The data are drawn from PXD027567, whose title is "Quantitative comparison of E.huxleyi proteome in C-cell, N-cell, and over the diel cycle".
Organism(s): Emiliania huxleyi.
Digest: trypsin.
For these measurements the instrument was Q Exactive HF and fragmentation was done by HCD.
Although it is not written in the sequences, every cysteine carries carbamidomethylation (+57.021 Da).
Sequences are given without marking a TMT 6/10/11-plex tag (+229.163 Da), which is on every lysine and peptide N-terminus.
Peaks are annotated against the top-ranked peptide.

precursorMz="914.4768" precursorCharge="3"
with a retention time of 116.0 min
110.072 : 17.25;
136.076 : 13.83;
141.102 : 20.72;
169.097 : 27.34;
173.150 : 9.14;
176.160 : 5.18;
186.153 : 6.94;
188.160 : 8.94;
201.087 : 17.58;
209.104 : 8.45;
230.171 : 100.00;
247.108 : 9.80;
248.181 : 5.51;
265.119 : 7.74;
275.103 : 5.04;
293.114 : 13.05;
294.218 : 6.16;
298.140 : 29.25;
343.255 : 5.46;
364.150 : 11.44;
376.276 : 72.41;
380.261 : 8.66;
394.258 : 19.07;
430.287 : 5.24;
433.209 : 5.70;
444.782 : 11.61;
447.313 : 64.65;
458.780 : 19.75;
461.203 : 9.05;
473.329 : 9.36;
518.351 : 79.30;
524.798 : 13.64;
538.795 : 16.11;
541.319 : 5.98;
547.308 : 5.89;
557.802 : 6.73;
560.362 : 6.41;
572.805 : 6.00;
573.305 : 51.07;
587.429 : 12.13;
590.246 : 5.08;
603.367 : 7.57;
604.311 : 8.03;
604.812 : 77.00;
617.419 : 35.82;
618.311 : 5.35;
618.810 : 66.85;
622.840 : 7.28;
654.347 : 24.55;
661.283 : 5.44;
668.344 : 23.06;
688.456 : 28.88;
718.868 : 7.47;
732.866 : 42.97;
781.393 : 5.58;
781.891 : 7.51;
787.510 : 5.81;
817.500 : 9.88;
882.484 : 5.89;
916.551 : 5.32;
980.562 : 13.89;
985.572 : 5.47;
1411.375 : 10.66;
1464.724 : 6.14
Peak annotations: 136.076 (imm(Y)); 141.102 (int(PA-CO)); 169.097 (int(PA)); 201.087 (int(AE)); 230.171 (intact tag); 265.119 (int(EY-CO)); 275.103 (int(EY-H2O)); 293.114 (int(EY)); 294.218 (b1 2+); 298.140 (int(EPA)); 364.150 (int(AEY)); 376.276 (y1); 394.258 (b3 2+); 430.287 (y2-NH3); 447.313 (y2); 458.780 (b4 2+); 461.203 (int(PAEY)); 518.351 (y3); 538.795 (b5 2+); 587.429 (b1); 590.246 (int(PAEYE)); 617.419 (y4); 618.810 (b6 2+); 661.283 (int(PAEYEA)); 668.344 (b7 2+); 688.456 (y5); 732.866 (b8 2+); 781.393 (b9 2+); 781.891 (b9 2+ iso1); 787.510 (b3); 817.500 (y6); 916.551 (b4); 980.562 (y7); 1464.724 (b8)
Matches:
- KAEECCVEPAEYEAVAAK [very strong, 99%]
Modifications: only the fixed ones
Formula: C110[13C]12H196N25[15N]3O38S2
Share of listed intensity explained: 69%
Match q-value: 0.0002
Protein: Uncharacterized protein (EMIHUDRAFT_447695, R1EIN3)
Residues: 145-162
Observed mass: 2740.409 Da
Order not shown by the fragments: A2-E3, A10-E11